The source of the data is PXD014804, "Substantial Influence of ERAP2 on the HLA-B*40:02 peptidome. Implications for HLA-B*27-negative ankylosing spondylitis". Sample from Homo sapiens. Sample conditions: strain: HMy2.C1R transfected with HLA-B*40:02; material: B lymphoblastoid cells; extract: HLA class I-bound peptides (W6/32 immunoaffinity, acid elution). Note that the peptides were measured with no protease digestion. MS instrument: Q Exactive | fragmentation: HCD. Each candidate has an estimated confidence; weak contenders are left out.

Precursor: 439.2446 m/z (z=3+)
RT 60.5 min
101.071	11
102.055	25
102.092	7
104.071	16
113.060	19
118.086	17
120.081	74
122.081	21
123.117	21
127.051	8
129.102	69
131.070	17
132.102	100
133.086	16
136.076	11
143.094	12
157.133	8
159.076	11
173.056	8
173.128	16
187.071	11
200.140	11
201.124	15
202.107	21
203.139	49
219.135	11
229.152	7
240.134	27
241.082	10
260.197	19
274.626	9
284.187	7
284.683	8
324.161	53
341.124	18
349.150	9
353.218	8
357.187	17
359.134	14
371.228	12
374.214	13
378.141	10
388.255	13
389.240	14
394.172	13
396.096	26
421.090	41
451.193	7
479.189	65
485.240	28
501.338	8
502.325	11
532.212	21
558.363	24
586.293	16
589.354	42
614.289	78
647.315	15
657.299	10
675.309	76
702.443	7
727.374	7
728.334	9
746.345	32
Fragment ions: 132.102 (y1), 260.197 (y2), 389.240 (y3), 502.325 (y4), 589.354 (y5), 702.443 (y6), 357.187 (b3), 614.289 (b5), 727.374 (b6), 371.228 (y3-H2O), 586.293 (a5), 101.071 (Q immonium), 102.055 (E immonium)
Top candidate: REAQELSLEKL (99%)
PTMs: none; Molecular formula: C56H98N16O20; Calculated monoisotopic mass: 1314.7143 Da; Intensity explained: 26%; Source protein: TraB domain-containing protein (TRABD, Q9H4I3); Residues: 124-134; Protein's organism: Homo sapiens